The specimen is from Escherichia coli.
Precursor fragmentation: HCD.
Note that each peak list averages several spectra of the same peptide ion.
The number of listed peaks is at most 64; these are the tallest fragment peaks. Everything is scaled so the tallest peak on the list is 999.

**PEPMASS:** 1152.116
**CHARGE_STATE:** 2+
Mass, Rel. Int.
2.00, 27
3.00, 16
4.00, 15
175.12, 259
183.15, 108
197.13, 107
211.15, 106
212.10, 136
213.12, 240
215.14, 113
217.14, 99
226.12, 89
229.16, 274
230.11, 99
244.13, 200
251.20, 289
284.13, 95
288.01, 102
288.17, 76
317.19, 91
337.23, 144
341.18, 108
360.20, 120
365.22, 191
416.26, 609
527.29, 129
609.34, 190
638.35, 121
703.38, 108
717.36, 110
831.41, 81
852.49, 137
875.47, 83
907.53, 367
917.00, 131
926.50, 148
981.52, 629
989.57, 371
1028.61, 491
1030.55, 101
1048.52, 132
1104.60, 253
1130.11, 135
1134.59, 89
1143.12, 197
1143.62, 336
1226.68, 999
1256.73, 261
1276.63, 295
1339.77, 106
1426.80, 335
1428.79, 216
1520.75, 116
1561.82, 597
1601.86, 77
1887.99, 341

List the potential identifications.
ILDEFTRGDLDILVATDVAAR, probability 99%

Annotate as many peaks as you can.
175.12: y1+
317.19: y3+
416.26: y4+
703.38: y7+
875.47: b7+
917.00: y17++
981.52: y18++
1028.61: y10+
1143.12: prec-H2O++
1143.62: prec-H2O++ 13C
1256.73: y12+
1428.79: y14+
1887.99: b17+

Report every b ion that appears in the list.
b7 and b17.

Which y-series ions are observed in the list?
y1, y3, y4, y7, y10, y12, y14, y17 and y18.

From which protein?
ATP-dependent RNA helicase RhlB (rhlB, P0A8J8), residues 298 to 318.

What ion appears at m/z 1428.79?
mz=1428.79; ion=y14+; description=the last 14 residues (GDLDILVATDVAAR), charge 1+